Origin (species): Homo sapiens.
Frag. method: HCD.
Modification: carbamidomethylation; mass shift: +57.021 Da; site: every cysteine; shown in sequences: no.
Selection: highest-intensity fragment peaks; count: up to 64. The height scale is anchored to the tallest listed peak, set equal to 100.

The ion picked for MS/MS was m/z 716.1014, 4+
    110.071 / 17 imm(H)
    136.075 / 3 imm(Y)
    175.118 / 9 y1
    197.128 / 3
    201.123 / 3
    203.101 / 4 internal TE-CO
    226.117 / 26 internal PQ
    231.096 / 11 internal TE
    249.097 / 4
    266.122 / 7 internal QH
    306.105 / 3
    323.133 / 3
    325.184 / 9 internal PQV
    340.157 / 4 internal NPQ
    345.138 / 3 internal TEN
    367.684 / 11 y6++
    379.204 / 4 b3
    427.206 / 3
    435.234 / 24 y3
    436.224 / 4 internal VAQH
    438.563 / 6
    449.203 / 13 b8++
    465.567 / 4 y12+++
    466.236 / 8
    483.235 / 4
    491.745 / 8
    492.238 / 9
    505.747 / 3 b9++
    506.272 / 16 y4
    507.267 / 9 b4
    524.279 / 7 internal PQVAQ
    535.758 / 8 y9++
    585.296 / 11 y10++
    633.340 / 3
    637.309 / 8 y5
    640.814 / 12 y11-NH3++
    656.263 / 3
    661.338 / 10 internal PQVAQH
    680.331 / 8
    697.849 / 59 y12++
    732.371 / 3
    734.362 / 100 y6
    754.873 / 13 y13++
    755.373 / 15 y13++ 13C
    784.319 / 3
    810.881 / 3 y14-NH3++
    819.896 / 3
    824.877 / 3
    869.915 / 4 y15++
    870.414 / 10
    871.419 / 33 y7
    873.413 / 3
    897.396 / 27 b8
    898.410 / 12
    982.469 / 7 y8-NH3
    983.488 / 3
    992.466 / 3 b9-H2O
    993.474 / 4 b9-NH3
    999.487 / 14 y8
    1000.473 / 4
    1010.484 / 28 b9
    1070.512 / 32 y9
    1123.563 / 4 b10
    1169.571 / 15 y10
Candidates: {"IQHQSTSDLLTENPQVAQHPMAPYR": "99%"}
Modifications: none
Theoretical neutral mass: 2860.3926 Da
Error: -5.6 ppm
Bond coverage: 16 of 24
Stretches of unproven order: I1-H3, S5-D8, T11-E12, P14-Q15, P23-Y24